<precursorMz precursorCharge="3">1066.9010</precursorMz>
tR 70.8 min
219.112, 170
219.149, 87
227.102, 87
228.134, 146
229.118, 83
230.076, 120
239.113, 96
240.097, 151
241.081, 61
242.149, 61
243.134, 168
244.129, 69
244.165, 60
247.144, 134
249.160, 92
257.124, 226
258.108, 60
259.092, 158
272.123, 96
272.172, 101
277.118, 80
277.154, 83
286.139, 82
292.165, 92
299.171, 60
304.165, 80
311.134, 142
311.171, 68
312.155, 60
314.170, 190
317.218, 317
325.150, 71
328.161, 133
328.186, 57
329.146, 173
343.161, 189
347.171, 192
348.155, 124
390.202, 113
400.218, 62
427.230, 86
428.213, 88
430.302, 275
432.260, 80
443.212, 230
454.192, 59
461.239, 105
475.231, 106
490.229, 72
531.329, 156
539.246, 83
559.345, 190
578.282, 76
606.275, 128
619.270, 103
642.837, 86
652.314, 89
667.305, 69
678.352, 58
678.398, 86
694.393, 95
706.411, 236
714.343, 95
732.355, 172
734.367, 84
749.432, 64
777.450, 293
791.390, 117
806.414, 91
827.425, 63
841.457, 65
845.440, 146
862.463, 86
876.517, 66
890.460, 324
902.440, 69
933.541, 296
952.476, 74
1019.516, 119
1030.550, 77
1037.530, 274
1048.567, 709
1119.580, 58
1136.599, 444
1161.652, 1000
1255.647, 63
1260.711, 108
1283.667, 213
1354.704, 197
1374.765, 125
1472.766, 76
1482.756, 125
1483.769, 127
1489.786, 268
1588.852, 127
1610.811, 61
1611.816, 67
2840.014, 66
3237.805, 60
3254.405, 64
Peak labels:
ion	m/z
internal FA	219.112
internal VF-CO	219.149
internal QV	228.134
internal LD	229.118
internal DN	230.076
internal EE-H2O	241.081
internal LE	243.134
internal VF	247.144
internal QQ	257.124
internal EE	259.092
internal DGV	272.123
internal FE	277.118
internal LDG	286.139
internal YK	292.165
internal GVF	304.165
b3	314.170
y3	317.218
internal AQQ	328.161
internal VLD	328.186
internal VDN	329.146
internal QVD	343.161
internal FAQ	347.171
internal AFE	348.155
internal FEL	390.202
internal AQQV	427.230
internal VDNV	428.213
y4	430.302
internal KGVF	432.260
b4	443.212
internal AFEL	461.239
internal FAQQ	475.231
y5	559.345
a5	578.282
b5	606.275
y6	706.411
b6	734.367
y7	777.450
b7	791.390
a8	862.463
y8	876.517
b8	890.460
y9	933.541
b18^2+	1019.516
y10-H2O	1030.550
b9	1037.530
y10	1048.567
b10-NH3	1119.580
b10	1136.599
y11	1161.652
y12	1260.711
b11	1283.667
b12	1354.704
y13	1374.765
y14-NH3	1472.766
b13	1482.756
b13 isotope	1483.769
y14	1489.786
y15	1588.852
b14	1610.811
b14 isotope	1611.816
Peptide call: ALEEYKGVFVFAQQVDNVLDGVAFELLGK, probability 99%
Monoisotopic mass: 3197.6649 Da
Intensity explained: 75%
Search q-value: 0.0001
Source protein: Caffeyl-CoA reductase-Etf complex subunit CarE (etfA, C7G573)
Residues: 2-30
Organism: Roseburia intestinalis
Neutral mass: 3197.681 Da
Order taken from the database: A1-E3, L27-K29

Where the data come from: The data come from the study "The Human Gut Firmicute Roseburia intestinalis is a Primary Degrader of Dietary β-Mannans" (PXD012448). Species: Roseburia intestinalis L1-82. Conditions of this sample: strain: L1-82; genome: PRJNA30005; medium: YCFA with 0.5% glucose; time: mid-exponential phase. Proteolysis was carried out with trypsin. Fragment spectra were generated by HCD and measured on Q Exactive.